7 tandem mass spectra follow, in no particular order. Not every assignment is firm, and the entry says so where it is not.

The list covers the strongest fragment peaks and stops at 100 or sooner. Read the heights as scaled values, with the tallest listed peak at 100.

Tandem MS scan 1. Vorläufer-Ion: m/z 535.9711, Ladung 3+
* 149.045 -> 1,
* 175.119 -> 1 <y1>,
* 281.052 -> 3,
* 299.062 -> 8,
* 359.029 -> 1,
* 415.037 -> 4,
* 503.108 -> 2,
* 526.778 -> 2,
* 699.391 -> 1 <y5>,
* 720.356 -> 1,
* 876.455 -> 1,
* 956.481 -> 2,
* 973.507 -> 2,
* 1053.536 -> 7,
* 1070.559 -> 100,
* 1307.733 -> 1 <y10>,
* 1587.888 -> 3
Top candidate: [Acetyl]-QKQNRPIPQWIR
Est. probability: 0.25
Close rivals: QK[Acetyl]QNRPIPQWIR, 0.10; something unlisted, 0.65

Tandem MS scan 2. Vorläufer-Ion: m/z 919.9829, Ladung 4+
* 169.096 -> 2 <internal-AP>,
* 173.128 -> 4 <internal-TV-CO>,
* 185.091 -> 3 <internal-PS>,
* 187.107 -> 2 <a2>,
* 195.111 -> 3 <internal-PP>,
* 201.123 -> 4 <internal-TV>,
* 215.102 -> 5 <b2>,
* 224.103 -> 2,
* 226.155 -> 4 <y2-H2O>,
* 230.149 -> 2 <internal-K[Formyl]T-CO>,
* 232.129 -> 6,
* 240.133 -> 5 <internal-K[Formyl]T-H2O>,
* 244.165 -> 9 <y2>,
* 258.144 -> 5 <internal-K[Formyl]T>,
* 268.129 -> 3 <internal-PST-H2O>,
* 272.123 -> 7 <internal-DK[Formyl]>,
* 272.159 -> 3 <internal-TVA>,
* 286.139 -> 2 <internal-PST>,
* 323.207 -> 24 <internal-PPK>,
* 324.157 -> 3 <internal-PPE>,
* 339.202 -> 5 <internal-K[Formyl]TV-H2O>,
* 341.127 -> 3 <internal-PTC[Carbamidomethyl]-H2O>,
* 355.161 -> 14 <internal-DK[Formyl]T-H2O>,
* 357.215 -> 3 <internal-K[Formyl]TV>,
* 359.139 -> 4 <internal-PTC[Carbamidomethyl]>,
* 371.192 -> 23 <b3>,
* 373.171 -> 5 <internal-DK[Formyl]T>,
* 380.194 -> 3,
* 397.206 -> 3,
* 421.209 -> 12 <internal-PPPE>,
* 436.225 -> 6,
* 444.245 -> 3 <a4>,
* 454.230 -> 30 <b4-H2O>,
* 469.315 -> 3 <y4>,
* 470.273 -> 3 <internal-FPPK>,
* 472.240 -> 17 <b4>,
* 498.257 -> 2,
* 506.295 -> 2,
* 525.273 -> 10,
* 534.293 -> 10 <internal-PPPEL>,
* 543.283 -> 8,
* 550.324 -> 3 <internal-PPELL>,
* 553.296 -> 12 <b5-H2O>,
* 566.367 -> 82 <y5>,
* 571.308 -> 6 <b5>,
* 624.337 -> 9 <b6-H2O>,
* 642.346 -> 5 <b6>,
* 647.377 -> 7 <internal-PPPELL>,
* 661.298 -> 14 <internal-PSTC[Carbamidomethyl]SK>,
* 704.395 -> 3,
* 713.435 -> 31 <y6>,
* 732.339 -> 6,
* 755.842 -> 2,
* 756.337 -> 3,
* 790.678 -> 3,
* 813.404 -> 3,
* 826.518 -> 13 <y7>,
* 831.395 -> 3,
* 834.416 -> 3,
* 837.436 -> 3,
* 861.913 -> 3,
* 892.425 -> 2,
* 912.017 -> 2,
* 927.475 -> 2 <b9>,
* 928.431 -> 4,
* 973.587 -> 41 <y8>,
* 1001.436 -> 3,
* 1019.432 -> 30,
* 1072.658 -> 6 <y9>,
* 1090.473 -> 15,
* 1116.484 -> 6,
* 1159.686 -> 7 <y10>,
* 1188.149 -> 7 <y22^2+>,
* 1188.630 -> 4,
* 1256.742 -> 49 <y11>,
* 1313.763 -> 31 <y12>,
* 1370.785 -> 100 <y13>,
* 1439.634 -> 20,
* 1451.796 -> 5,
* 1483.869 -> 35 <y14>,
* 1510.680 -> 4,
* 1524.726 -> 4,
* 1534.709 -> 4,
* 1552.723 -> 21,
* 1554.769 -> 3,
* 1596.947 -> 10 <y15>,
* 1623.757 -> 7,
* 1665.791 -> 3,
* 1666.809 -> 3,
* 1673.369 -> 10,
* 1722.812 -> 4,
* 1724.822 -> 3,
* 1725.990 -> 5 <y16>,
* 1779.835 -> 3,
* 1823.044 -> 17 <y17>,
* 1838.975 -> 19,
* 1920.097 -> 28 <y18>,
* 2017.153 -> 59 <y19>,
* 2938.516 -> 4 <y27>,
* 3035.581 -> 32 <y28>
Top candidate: VDK[Formyl]TVAPSTC[Carbamidomethyl]SKPTC[Carbamidomethyl]PPPELLGGPSVFIFPPKPK
Est. probability: 0.90
PTMs: formylation on K3, carbamidomethylation on C10 and carbamidomethylation on C15

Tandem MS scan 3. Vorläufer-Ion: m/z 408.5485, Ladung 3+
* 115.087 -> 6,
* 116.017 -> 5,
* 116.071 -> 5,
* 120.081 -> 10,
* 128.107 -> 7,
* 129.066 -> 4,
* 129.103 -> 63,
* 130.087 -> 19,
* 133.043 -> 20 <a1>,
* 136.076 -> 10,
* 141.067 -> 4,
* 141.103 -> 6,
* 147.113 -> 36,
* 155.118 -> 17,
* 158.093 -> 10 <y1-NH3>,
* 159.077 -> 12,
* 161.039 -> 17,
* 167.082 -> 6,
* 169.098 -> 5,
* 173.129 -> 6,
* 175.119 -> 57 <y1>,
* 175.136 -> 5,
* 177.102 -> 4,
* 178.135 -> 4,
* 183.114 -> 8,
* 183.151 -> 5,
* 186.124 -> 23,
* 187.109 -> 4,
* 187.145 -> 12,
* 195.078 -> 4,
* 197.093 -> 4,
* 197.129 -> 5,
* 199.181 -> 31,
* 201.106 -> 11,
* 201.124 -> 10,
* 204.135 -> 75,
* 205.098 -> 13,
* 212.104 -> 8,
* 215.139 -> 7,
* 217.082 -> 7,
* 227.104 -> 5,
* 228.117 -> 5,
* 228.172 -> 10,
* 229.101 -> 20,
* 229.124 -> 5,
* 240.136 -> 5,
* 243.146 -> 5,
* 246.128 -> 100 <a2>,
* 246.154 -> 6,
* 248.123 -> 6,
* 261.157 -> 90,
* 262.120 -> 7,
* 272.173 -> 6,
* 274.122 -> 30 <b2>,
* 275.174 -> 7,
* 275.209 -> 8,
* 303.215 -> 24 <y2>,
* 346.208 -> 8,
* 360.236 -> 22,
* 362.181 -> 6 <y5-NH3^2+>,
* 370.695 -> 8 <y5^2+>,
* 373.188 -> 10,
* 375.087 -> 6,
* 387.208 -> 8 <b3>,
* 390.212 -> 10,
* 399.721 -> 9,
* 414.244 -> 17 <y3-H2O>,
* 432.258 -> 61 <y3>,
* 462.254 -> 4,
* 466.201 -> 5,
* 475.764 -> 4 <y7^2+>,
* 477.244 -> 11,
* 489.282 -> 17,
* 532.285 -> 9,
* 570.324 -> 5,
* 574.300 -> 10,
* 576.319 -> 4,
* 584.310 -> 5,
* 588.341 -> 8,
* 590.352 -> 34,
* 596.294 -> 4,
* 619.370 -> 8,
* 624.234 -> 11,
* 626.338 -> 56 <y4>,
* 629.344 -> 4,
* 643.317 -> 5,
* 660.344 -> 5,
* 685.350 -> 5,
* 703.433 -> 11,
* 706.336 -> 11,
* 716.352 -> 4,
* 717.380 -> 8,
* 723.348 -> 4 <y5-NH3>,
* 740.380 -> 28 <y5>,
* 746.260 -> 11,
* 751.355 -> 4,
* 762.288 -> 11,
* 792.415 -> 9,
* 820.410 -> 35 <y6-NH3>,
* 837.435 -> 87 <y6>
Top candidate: C[Carbamidomethyl]IIPNH[Carbamidomethyl]EKR
Est. probability: 0.70
Close rivals: C[Carbamidomethyl]IIPNHEK[Carbamidomethyl]R, 0.05; something unlisted, 0.25

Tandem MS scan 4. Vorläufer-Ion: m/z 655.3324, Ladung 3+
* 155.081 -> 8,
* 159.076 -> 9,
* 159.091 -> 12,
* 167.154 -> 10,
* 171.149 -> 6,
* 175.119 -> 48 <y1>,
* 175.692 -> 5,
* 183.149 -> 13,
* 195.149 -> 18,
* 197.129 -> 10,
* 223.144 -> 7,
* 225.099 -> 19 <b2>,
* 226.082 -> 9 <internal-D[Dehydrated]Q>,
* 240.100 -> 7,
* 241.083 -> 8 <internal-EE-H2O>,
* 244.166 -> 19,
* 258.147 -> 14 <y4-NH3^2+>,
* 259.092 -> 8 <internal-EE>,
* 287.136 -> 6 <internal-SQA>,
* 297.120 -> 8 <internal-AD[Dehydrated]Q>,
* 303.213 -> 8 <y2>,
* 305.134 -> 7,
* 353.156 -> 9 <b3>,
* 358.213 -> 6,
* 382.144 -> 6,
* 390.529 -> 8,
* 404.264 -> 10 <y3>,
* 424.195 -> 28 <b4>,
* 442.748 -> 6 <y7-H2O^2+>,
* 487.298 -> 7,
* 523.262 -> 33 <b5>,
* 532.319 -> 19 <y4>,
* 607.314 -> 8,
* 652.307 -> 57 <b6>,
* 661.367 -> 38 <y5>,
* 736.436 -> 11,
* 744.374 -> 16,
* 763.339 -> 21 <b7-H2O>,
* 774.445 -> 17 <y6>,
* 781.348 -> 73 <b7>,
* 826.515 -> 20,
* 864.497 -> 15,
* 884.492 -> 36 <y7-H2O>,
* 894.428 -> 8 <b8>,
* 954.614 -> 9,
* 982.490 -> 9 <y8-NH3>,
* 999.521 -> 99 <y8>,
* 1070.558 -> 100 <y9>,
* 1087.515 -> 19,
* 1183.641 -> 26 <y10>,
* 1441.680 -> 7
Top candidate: HSQAVEELAD[Dehydrated]QLEQTKR
Est. probability: 0.25
Close rivals: something unlisted, 0.75

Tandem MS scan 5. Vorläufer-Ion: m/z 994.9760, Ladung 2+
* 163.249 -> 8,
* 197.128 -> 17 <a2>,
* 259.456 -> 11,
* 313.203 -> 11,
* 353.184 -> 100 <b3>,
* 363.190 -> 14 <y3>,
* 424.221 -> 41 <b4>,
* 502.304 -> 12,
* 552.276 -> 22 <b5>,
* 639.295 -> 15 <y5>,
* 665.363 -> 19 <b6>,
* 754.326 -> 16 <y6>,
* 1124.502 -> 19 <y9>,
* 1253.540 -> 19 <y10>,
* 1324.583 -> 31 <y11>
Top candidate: [Glu->pyro-Glu]-ELQAQIAELQEDFESEK
Est. probability: 0.75
Close rivals: something unlisted, 0.25

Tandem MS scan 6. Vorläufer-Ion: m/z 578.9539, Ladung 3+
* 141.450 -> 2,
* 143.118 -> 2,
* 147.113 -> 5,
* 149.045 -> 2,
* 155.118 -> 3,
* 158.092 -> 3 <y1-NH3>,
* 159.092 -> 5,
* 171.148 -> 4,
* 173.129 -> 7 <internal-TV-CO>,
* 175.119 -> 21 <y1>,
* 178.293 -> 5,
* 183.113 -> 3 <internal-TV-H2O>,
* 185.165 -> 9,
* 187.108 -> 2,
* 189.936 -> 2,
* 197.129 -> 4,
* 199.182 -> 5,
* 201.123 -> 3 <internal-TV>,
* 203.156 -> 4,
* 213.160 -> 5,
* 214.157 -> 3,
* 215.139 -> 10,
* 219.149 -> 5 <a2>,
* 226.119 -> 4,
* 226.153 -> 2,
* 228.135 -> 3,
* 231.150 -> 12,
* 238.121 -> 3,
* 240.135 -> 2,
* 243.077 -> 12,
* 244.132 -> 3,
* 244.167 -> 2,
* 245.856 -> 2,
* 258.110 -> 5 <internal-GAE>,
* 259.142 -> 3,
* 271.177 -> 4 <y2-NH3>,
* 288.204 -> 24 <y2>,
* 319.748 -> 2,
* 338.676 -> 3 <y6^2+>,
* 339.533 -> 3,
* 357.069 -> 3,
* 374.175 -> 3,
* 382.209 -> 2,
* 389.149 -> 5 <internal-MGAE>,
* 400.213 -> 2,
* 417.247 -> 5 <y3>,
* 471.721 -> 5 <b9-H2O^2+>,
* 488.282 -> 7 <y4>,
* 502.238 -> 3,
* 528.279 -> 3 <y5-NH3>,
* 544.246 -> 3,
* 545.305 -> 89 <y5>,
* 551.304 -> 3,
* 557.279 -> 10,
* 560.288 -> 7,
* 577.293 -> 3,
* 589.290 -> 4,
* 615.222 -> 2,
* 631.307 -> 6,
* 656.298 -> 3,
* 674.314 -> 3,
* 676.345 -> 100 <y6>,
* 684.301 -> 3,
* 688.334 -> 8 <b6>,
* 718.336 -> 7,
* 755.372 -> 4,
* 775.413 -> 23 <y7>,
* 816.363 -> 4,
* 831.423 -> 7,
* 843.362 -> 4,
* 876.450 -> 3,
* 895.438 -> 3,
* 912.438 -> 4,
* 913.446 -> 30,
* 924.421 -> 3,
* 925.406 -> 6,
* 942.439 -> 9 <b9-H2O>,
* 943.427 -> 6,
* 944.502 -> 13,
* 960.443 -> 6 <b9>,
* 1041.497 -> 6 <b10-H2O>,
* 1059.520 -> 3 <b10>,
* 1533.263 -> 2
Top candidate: VFDKES[Dehydrated]NGTVMGAELR
Est. probability: 0.25
Close rivals: VFD[Dehydrated]KESNGTVMGAELR, 0.25; VFDKE[Dehydrated]SNGTVMGAELR, 0.25; VFDKESNGT[Dehydrated]VMGAELR, 0.05; something unlisted, 0.20

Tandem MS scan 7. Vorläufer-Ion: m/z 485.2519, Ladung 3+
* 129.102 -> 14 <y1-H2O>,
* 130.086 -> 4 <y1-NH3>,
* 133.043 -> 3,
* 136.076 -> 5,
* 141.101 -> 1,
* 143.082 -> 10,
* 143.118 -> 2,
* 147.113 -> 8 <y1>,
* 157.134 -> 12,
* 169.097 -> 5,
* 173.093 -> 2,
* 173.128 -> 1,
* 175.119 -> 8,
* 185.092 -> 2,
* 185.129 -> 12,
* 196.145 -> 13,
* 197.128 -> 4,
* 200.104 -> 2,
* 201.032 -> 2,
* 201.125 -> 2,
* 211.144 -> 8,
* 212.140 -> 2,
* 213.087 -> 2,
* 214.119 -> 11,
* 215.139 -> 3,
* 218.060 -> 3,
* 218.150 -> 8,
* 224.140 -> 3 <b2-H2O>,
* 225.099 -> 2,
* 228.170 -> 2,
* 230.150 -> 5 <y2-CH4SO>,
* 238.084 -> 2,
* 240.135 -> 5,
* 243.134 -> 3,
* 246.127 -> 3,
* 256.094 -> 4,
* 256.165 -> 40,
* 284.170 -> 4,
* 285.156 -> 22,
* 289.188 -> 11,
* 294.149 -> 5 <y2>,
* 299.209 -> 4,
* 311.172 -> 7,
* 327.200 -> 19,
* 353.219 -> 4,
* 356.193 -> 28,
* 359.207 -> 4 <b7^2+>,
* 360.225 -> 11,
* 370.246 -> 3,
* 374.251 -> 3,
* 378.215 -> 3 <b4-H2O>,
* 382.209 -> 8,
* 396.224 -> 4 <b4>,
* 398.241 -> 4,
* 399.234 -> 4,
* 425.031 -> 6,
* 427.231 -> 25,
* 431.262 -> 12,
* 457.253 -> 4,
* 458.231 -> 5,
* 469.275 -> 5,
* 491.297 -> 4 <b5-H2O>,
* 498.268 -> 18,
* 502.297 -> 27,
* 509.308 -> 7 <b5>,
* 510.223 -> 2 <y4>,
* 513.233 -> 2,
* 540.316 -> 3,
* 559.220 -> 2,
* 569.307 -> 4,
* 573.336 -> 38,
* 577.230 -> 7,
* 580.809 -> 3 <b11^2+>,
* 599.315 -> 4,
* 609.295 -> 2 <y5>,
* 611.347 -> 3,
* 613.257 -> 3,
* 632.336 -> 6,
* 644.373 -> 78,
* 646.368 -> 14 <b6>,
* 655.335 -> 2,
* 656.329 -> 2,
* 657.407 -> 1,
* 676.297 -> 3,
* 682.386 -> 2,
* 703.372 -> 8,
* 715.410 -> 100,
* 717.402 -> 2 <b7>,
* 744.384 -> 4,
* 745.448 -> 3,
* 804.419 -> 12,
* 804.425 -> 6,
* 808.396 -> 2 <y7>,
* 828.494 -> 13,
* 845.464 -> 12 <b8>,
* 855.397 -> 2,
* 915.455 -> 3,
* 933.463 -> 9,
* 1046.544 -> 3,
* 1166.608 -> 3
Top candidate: QIAT[Dehydrated]LHAQVTDM[Oxidation]K
Est. probability: 0.35
Close rivals: something unlisted, 0.65

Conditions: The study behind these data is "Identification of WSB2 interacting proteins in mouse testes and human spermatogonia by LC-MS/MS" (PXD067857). The study covers Homo sapiens and Mus musculus. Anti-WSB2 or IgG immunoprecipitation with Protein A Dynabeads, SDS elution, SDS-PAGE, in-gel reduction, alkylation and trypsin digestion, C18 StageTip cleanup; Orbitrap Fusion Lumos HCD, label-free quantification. Protein cleavage by trypsin. The data come from Orbitrap Fusion Lumos. Note that fragments of known charge are reported as if singly charged.